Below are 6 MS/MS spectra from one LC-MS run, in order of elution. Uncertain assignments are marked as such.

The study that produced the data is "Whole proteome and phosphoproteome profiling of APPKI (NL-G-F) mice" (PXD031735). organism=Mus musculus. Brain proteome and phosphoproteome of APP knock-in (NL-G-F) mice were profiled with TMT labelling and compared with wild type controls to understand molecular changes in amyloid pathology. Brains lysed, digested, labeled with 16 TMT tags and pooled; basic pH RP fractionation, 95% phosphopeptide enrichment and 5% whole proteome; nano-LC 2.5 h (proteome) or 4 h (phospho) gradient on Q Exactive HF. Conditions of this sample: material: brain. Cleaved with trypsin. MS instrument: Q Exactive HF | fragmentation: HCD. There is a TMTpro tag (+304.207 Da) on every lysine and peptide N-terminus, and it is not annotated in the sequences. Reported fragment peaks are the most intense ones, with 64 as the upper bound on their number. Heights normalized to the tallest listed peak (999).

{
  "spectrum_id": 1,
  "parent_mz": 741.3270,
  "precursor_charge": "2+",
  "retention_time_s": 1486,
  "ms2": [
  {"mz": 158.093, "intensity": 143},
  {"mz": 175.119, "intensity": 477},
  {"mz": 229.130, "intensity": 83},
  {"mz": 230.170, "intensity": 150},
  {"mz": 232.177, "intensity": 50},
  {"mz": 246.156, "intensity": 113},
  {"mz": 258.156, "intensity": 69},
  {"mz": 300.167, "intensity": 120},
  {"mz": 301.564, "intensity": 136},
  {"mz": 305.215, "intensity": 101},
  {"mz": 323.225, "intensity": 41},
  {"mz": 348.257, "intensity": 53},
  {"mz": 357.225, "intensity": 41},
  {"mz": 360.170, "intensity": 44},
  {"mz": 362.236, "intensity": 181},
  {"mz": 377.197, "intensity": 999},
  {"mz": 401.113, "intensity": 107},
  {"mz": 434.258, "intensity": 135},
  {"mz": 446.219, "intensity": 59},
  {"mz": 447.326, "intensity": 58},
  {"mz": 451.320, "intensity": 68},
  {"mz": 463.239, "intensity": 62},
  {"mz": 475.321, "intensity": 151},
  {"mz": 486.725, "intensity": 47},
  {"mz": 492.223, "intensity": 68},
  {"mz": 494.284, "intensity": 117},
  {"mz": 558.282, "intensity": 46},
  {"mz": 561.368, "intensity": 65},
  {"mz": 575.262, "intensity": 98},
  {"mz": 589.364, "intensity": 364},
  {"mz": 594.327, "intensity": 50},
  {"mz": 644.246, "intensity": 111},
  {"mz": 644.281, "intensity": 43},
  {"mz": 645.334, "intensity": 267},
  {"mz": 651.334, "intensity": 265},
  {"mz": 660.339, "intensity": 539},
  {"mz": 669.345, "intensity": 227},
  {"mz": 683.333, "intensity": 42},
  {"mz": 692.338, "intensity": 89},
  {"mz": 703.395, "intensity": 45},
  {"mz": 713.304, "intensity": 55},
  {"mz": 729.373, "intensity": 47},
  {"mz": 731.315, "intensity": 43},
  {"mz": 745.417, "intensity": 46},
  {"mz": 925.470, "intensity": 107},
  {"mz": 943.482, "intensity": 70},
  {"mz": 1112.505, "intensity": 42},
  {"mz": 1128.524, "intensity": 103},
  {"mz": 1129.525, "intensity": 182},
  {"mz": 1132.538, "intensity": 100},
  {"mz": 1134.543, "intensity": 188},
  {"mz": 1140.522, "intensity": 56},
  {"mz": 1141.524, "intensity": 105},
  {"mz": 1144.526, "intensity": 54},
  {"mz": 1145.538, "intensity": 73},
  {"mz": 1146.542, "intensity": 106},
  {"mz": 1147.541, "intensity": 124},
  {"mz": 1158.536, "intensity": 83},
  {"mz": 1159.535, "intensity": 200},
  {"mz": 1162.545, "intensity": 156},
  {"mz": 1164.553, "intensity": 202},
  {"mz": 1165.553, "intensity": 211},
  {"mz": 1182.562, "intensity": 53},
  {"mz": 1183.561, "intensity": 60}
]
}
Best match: GLNSS[Phospho]M[Oxidation]DMAR
Assignment confidence: likely, 65%
Next best: GLNS[Phospho]SM[Oxidation]DMAR (unlikely, 35%)
The doubt is over which residue is modified.
Labelled peaks (top candidate): 377.197 = y3 | 175.119 = y1 | 589.364 = b3 | 362.236 = b1 | 475.321 = b2 | 158.093 = y1-NH3 | 246.156 = y2 | 305.215 = tag ion | 575.262 = y5-CH4SO | 692.338 = parent-H3PO4++ | 229.130 = y2-NH3 | 492.223 = y4 | 561.368 = a3 | 447.326 = a2 | 745.417 = b5-H3PO4 | 360.170 = y3-NH3

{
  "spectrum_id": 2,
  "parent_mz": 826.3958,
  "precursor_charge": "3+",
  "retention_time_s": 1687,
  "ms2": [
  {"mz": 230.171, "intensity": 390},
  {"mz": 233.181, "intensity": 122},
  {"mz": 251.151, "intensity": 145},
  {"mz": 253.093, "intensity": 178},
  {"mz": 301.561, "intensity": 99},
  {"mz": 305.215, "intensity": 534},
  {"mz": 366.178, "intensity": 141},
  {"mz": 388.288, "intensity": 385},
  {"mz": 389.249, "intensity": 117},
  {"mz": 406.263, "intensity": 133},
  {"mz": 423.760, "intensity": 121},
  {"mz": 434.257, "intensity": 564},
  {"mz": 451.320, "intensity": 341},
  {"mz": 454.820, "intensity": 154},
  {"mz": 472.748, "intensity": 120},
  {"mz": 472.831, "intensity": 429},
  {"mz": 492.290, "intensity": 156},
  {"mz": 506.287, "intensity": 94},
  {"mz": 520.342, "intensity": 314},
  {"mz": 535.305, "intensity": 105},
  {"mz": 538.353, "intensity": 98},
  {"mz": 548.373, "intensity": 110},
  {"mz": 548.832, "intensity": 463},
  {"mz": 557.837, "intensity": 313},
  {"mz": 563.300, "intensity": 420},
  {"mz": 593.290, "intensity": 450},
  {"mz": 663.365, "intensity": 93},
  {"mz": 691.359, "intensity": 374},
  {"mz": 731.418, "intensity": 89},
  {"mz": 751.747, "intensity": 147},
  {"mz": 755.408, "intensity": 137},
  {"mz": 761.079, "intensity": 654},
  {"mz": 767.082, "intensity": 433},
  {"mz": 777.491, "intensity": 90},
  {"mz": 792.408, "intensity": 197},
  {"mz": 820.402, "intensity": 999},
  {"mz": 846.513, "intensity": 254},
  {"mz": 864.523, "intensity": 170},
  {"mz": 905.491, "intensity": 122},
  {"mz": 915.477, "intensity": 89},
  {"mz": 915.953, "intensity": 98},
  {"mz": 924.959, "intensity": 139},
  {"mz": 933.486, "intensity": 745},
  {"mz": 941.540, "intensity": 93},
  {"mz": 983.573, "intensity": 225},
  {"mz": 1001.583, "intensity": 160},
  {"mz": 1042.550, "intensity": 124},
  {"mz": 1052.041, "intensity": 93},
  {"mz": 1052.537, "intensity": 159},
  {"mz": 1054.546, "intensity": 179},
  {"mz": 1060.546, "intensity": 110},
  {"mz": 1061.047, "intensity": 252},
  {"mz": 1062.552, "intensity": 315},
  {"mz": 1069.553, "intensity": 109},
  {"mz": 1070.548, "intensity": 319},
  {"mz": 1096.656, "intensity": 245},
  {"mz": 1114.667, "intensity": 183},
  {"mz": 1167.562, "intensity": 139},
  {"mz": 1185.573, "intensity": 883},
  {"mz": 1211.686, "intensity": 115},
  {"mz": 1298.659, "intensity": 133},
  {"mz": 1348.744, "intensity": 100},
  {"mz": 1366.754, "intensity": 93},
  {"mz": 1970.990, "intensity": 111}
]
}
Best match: EEQELHDIHS[Phospho]T[Phospho]RSK
Assignment confidence: probable, 85%
Next best: EEQELHDIHS[Phospho]TRS[Phospho]K (unlikely, 10%)
The doubt is over which residue is modified.
Theoretical neutral mass: 2476.1646 Da; Share of listed intensity explained: 53%; Backbone bonds with an ion: 10 of 13; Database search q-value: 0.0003; Stretches of unproven order: H9-R12
Labelled peaks (top candidate): 820.402 = b4 | 1185.573 = b7 | 933.486 = b5 | 434.257 = b1 | 305.215 = tag ion | 593.290 = b7++ | 563.300 = b2 | 691.359 = b3 | 451.320 = y1 | 1070.548 = b6 | 520.342 = y2-H2O | 792.408 = a4 | 253.093 = int(HD) | 1052.537 = b6-H2O | 251.151 = int(LH) | 366.178 = int(LHD) | 1167.562 = b7-H2O | 1298.659 = b8 | 406.263 = a1 | 1042.550 = a6 | 905.491 = a5 | 472.748 = y5-H3PO4++ | 389.249 = y4-H3PO4++ | 535.305 = a2 | 538.353 = y2 | 663.365 = a3 | 777.491 = y4-H3PO4 | 915.477 = b5-H2O

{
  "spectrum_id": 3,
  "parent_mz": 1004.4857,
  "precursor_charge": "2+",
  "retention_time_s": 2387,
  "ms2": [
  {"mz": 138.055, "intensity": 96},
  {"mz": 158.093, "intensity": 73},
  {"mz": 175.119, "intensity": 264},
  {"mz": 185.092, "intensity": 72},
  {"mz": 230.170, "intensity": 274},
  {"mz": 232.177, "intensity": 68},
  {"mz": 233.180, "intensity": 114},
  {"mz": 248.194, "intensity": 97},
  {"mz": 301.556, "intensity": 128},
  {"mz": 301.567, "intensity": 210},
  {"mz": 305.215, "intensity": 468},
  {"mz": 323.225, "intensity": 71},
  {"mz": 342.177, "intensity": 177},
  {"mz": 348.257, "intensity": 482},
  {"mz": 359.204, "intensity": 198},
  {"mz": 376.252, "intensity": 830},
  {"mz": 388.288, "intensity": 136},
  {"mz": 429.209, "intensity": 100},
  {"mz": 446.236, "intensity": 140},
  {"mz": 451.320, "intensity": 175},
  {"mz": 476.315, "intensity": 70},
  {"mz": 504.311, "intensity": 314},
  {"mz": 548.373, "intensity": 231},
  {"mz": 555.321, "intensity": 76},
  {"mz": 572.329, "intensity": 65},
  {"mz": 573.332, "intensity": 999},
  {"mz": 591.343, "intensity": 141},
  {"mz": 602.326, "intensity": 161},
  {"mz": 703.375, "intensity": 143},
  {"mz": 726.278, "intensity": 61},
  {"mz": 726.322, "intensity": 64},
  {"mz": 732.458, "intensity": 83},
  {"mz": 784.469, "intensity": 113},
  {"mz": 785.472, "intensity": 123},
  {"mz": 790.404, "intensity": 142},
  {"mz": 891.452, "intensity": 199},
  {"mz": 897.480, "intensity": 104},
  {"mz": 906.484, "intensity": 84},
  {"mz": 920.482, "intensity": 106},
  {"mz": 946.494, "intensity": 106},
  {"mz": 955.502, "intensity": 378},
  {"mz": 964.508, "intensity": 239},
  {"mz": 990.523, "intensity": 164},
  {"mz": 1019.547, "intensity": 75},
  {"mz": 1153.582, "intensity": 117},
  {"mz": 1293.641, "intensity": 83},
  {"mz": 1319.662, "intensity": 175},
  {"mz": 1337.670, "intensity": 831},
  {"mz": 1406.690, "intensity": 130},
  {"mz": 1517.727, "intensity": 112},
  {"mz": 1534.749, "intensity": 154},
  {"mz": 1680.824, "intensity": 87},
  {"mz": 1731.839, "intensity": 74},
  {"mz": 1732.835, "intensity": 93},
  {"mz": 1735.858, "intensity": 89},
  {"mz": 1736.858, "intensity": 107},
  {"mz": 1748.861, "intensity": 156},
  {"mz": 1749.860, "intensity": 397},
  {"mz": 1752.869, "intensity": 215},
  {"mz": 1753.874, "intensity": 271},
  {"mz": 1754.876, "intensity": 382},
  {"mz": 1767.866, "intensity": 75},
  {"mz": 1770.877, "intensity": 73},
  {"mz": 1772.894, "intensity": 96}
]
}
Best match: AQS[Phospho]PSYVTSTGVSPSR
Assignment confidence: likely, 75%
Next best: AQSPS[Phospho]YVTSTGVSPSR (unlikely, 10%)
The doubt is over which residue is modified.
Labelled peaks (top candidate): 573.332 = b3-H3PO4 | 1337.670 = y13 | 376.252 = b1 | 348.257 = a1 | 305.215 = tag ion | 955.502 = parent-H3PO4++ | 504.311 = b2 | 175.119 = y1 | 891.452 = y9 | 359.204 = y3 | 342.177 = y3-NH3 | 1319.662 = y13-H2O | 990.523 = y10 | 602.326 = y6 | 1534.749 = y15-H3PO4 | 703.375 = y7 | 790.404 = y8 | 446.236 = y4 | 1406.690 = y14-H3PO4 | 1153.582 = y11 | 920.482 = b6-H3PO4 | 429.209 = y4-NH3 | 1019.547 = b7-H3PO4 | 158.093 = y1-NH3 | 185.092 = int(PS) | 476.315 = a2

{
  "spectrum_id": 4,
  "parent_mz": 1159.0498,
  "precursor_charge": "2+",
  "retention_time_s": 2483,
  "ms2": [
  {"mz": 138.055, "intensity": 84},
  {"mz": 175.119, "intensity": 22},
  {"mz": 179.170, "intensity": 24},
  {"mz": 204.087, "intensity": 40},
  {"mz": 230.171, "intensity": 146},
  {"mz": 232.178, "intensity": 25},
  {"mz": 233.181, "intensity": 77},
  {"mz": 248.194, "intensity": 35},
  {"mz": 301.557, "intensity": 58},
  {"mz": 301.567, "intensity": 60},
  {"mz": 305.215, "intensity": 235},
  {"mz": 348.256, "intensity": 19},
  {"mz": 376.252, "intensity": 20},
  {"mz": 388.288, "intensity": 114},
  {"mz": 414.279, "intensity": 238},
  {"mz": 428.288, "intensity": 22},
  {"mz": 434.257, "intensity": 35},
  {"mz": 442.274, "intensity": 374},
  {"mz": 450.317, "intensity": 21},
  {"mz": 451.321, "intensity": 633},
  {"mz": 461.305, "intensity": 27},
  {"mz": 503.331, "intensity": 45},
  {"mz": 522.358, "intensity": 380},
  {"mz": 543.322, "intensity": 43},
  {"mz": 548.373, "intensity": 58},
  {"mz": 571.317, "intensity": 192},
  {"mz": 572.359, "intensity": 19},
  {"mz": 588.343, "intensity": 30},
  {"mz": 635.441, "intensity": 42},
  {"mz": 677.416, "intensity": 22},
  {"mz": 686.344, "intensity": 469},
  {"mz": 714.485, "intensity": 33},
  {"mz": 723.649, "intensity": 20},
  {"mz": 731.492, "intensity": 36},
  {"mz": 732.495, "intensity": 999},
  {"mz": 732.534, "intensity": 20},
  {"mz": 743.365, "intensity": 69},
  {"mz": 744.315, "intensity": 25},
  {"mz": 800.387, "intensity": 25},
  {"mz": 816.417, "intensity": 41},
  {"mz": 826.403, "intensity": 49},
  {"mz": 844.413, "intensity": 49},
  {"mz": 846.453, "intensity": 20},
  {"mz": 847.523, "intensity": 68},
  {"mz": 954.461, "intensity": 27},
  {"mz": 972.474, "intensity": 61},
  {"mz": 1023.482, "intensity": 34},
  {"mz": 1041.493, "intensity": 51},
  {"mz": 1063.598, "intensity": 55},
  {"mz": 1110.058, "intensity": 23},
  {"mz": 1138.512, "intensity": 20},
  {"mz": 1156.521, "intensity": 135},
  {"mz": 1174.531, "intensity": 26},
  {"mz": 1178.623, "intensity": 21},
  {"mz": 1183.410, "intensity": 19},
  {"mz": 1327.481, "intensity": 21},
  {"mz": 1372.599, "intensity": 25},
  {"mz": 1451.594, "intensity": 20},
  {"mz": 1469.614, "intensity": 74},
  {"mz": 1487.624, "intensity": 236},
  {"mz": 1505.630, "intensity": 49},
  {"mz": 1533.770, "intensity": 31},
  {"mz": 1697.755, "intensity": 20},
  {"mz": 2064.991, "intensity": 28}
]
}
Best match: HEDGTQS[Phospho]DSEDPLAK
Assignment confidence: confident, 99%
Theoretical neutral mass: 2316.0768 Da; Share of listed intensity explained: 77%; Backbone bonds with an ion: 13 of 14; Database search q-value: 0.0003; Stretches of unproven order: S9-E10
Labelled peaks: 732.495 = y4 | 451.321 = y1 | 686.344 = b3 | 522.358 = y2 | 442.274 = b1 | 414.279 = a1 | 1487.624 = b11-H3PO4 | 305.215 = tag ion | 571.317 = b2 | 1156.521 = b8-H3PO4 | 743.365 = b4 | 847.523 = y5 | 972.474 = b6 | 1063.598 = y7 | 1041.493 = b7-H3PO4 | 844.413 = b5 | 826.403 = b5-H2O | 543.322 = a2 | 635.441 = y3 | 816.417 = a5 | 714.485 = y4-H2O | 1533.770 = y12-H3PO4 | 954.461 = b6-H2O | 1372.599 = b10-H3PO4 | 744.315 = b11-H3PO4++ | 1110.058 = parent-H3PO4++ | 1178.623 = y8 | 1697.755 = b13-H3PO4

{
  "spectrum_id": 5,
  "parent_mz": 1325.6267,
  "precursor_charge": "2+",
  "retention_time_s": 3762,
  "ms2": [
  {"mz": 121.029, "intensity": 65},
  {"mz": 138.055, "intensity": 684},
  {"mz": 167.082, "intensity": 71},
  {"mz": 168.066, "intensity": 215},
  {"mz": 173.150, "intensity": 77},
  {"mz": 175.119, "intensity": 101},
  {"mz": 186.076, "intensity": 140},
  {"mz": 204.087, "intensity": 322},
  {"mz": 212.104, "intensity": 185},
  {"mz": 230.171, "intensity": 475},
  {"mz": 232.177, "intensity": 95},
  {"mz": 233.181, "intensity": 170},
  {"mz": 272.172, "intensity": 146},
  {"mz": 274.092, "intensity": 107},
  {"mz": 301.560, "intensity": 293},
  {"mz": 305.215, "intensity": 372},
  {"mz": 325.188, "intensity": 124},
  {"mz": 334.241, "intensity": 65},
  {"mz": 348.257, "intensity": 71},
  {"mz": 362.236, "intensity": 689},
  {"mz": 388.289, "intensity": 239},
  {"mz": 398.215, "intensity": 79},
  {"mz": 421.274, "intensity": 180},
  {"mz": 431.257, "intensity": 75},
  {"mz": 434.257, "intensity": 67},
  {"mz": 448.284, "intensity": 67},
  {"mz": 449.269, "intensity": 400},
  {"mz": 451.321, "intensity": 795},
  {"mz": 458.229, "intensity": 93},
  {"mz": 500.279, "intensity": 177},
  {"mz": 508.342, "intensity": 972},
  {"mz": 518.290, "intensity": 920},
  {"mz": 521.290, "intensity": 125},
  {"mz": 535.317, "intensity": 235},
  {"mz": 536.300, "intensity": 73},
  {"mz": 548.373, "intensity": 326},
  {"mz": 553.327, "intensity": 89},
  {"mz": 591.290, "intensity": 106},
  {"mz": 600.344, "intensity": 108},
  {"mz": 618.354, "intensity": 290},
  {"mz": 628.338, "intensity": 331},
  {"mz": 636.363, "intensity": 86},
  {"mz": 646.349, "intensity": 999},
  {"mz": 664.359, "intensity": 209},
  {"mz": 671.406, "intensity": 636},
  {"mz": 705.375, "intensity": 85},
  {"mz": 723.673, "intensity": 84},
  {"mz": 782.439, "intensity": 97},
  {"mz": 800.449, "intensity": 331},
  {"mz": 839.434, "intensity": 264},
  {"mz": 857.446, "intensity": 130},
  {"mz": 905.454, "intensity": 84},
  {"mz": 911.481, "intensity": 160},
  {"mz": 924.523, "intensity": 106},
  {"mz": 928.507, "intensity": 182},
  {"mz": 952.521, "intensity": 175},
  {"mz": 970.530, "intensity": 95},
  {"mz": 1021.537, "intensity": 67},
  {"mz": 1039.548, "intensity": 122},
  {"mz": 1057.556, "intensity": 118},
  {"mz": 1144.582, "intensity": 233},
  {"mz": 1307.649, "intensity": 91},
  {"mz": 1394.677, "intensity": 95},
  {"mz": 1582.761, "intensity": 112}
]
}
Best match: GSS[Phospho]QPNLSTSYSEQEYGK
Assignment confidence: likely, 75%
Next best: GSSQPNLS[Phospho]TSYSEQEYGK (unlikely, 15%)
The doubt is over which residue is modified.
Labelled peaks (top candidate): 646.349 = b4-H3PO4 | 508.342 = y2 | 518.290 = b3-H3PO4 | 451.321 = y1 | 362.236 = b1 | 671.406 = y3 | 449.269 = b2 | 305.215 = tag ion | 800.449 = y4 | 1144.582 = y7 | 212.104 = int(PN) | 928.507 = y5 | 421.274 = a2 | 911.481 = y5-NH3 | 857.446 = b6-H3PO4 | 325.188 = int(PNL) | 1039.548 = y6-H2O | 1057.556 = y6 | 1582.761 = y11 | 782.439 = y4-H2O | 970.530 = b7-H3PO4 | 1394.677 = y9 | 1307.649 = y8 | 905.454 = y13++ | 431.257 = b2-H2O | 334.241 = a1

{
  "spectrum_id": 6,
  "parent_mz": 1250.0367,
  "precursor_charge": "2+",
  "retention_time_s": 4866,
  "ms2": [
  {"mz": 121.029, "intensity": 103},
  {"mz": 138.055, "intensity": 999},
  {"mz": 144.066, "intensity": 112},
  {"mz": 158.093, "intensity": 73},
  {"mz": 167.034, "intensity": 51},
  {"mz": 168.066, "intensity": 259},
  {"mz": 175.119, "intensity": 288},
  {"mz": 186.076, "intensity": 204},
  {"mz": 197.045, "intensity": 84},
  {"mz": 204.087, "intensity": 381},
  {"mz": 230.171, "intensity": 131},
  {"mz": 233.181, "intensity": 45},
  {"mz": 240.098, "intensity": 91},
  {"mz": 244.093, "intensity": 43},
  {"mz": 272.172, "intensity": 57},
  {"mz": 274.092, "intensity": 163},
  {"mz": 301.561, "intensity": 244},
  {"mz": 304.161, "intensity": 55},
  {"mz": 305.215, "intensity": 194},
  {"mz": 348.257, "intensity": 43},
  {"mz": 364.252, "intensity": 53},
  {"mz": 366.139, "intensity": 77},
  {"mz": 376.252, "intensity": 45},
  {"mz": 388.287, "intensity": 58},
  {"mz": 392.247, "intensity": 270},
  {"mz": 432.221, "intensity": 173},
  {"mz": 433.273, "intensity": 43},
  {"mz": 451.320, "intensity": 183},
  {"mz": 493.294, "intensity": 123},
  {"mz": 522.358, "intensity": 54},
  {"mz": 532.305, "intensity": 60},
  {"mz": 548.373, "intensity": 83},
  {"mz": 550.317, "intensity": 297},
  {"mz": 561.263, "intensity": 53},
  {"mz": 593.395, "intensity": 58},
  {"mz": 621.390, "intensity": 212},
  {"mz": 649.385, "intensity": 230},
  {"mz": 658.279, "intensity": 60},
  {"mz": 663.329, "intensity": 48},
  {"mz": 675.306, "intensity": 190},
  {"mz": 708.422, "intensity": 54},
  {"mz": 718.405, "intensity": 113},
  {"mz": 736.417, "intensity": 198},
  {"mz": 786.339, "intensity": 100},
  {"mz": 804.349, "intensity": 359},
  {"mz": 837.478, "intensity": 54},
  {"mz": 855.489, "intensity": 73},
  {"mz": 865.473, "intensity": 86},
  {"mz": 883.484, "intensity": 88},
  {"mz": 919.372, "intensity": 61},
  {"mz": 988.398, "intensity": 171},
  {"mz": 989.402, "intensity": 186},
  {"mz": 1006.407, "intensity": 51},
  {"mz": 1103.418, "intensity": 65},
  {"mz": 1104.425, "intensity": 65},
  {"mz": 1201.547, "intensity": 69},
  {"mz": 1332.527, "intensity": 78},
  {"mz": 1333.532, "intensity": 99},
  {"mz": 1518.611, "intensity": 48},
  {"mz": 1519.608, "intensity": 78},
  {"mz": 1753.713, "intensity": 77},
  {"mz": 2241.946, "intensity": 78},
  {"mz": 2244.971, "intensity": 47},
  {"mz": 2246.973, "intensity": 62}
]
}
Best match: STGVSFWTQDS[Phospho]DENEQER
Assignment confidence: likely, 75%
Next best: STGVSFWT[Phospho]QDSDENEQER (unlikely, 25%)
The doubt is over which residue is modified.
Labelled peaks (top candidate): 804.349 = y6 | 550.317 = b3 | 175.119 = y1 | 392.247 = b1 | 649.385 = b4 | 621.390 = a4 | 736.417 = b5 | 305.215 = tag ion | 675.306 = y5 | 989.402 = y8-H3PO4 iso1 | 432.221 = y3 | 988.398 = y8-H3PO4 | 493.294 = b2 | 718.405 = b5-H2O | 786.339 = y6-H2O | 1333.532 = y11-H3PO4 iso1 | 883.484 = b6 | 865.473 = b6-H2O | 1519.608 = y12-H3PO4 iso1 | 1332.527 = y11-H3PO4 | 855.489 = a6 | 158.093 = y1-NH3 | 1104.425 = y9-H3PO4 iso1 | 1103.418 = y9-H3PO4 | 919.372 = y7 | 532.305 = b3-H2O | 658.279 = y5-NH3 | 304.161 = y2 | 708.422 = a5 | 561.263 = y4 | 364.252 = a1 | 1518.611 = y12-H3PO4